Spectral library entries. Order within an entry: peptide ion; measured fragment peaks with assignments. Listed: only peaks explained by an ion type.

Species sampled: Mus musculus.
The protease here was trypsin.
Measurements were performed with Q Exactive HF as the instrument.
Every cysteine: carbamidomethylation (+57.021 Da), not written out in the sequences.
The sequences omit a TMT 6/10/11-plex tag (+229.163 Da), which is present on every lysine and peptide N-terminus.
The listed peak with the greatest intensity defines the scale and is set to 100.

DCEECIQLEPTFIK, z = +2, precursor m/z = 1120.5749
230.171;100(cleaved tag)  376.276;88(y1)  923.346;75(b5)  834.530;67(y5)
763.315;48(b4)  1164.489;48(b7)  895.351;46(a5)  345.197;40(b1)
634.272;37(b3)  489.361;31(y2)  1036.431;30(b6)  606.277;26(a3)
636.430;24(y3)  735.320;23(a4)  1008.435;18(a6)  505.228;18(b2)
477.234;16(a2)  1277.573;12(b8)  1406.617;12(b9)  1136.493;11(a7)
181.097;10(internal PT-H2O)  328.166;10(internal PTF-H2O)  346.176;10(internal PTF)  120.081;10(imm(F))
963.573;9(y6)  199.108;7(internal PT)  737.478;7(y4)  242.150;7(internal IQ)
945.561;7(y6-H2O)  290.081;6(internal CE)  419.123;6(internal CEE)  1076.660;6(y7)
402.181;5(internal CIQ)  133.043;5(imm(C(cam)))  816.520;4(y5-H2O)  171.113;4(internal PT-CO)
371.193;4(internal QLE)  905.334;4(b5-H2O)  246.128;4(internal CI-CO)  101.072;4(imm(Q))
1187.695;3(y8-NH3)  274.122;3(internal CI)  459.261;3(internal PTFI)  102.056;3(imm(E))
225.124;3(internal LE-H2O)  1249.580;3(a8)  359.250;3(y1-NH3)  353.182;3(internal QLE-H2O)
1204.710;2(y8)  1389.597;2(b9-NH3)  1378.619;2(a9)  243.134;2(internal LE)
579.155;2(internal CEEC)  401.113;2(internal CEE-H2O)
Probability: 0.99

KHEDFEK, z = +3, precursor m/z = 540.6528
230.171;100(cleaved tag)  652.389;33(y3)  484.783;30(b4²⁺)  110.072;28(imm(H))
376.277;27(y1)  120.081;15(imm(F))  767.416;14(y4)  1033.522;13(y6)
505.319;12(y2)  427.269;9(b3²⁺)  896.458;9(y5)  587.429;8(b1)
362.748;8(b2²⁺)  294.219;3(b1²⁺)  968.562;3(b4)  517.263;3(y6²⁺)
382.135;3(internal HED)  559.434;2(a1)  622.841;2(b6²⁺)
Probability: 0.99

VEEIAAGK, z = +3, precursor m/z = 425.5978
230.171;100(cleaved tag)  587.325;74(b3)  433.298;50(y2)  559.330;46(a3)
458.282;35(b2)  504.335;27(y3)  102.056;26(imm(E))  329.239;26(b1)
376.276;26(y1)  301.244;15(a1)  700.410;13(b4)  115.087;11(internal AA-CO)
575.374;9(y4)  430.286;9(a2)  672.415;6(a4)  771.444;2(b5)
487.308;2(y3-NH3)  143.082;1(internal AA)
Probability: 0.99

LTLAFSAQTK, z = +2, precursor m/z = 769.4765
230.171;100(cleaved tag)  376.276;28(y1)  343.255;22(b1)  315.260;16(a1)
120.081;15(imm(F))  444.302;14(b2)  628.424;10(b4)  557.387;9(b3)
477.325;7(y2)  763.454;6(y5)  101.072;5(imm(Q))  605.384;5(y3)
981.560;5(y7)  676.421;4(y4)  775.496;4(b5)  910.521;4(y6)
862.527;4(b6)  416.308;3(a2)  529.393;3(a3)  539.377;2(b3-H2O)
426.293;2(b2-H2O)  844.513;2(b6-H2O)  1195.685;2(y9)  286.177;1(internal TLA)
Probability: 0.99

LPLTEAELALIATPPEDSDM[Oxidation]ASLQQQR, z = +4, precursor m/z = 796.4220
983.563;100(b7)  783.483;53(b5)  777.365;35(y14-CH4SO²⁺)  854.520;30(b6)
759.413;28(y6)  343.255;24(b1)  102.056;23(imm(E))  559.296;21(y4)
201.087;20(internal EA)  830.449;20(y7)  1167.684;20(b9)  913.487;20(y8-CH4SO)
553.392;19(b3)  654.440;19(b4)  809.364;18(y14²⁺)  175.119;17(y1)
672.380;15(y5)  439.183;15(internal PPED)  230.171;14(cleaved tag)  1456.670;14(y13-CH4SO)
641.243;14(internal PPEDSD)  1115.547;13(y10-CH4SO)  636.430;13(b4-H2O)  431.237;12(y3)
1096.648;12(b8)  199.108;12(internal TP)  342.130;11(internal PED)  171.113;11(internal TP-CO)
1230.573;10(y11-CH4SO)  185.129;9(internal LA)  227.103;9(internal PE)  728.838;9(y13-CH4SO²⁺)
303.178;8(y2)  324.156;8(internal PPE)  1280.771;7(b10)  544.189;7(internal PEDSD)
1028.516;6(y9-CH4SO)  315.260;6(a1)  1359.613;6(y12-CH4SO)  199.181;6(internal LI-CO)
183.150;6(internal PL-CO)  173.092;6(internal AT)  157.134;5(internal LA-CO)  227.176;5(internal LI)
542.268;5(y4-NH3)  286.152;5(y2-NH3)  209.093;5(internal PE-H2O)  955.568;5(a7)
641.316;5(internal PLTEAE)  195.113;5(internal PP)  181.097;5(internal TP-H2O)  298.213;4(internal LAL)
977.491;4(y8)  213.087;4(internal TE-H2O)  330.130;4(internal EAE)  760.837;4(y13²⁺)
155.082;4(internal AT-H2O)  1553.722;4(y14-CH4SO)  211.144;4(internal PL)  296.161;4(internal TPP)
1520.668;3(y13)  800.858;3(y14-NH3²⁺)  215.139;3(internal LT)  526.216;3(internal PPEDS)
765.472;3(b5-H2O)  429.162;3(internal PEDS)  314.172;3(internal AEL)  231.098;3(internal TE)
312.192;3(internal PLT)  312.119;3(internal EAE-H2O)  101.072;3(imm(Q))  1179.543;3(y10)
243.134;3(internal EL)
Probability: 0.99

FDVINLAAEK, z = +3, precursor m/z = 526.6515
492.266;100(b2)  591.335;98(b3)  818.463;62(b5)  576.357;52(y3)
230.171;52(cleaved tag)  376.276;50(y1)  704.420;43(b4)  505.319;31(y2)
647.394;26(y4)  120.081;15(imm(F))  563.341;13(a3)  790.468;10(a5)
487.309;8(y2-H2O)  228.135;8(internal IN)  377.239;7(b1)  200.140;6(internal IN-CO)
676.425;6(a4)  115.087;5(internal AA-CO)  102.056;4(imm(E))  173.092;4(internal AE-CO)
244.158;3(y2-H2O²⁺)  760.480;3(y5)  349.244;3(a1)  157.134;3(internal LA-CO)
143.082;3(internal AA)  558.343;2(y3-H2O)  185.128;2(internal LA)  201.087;2(internal AE)
931.545;2(b6)  359.251;1(y1-NH3)  629.382;1(y4-H2O)
Probability: 0.99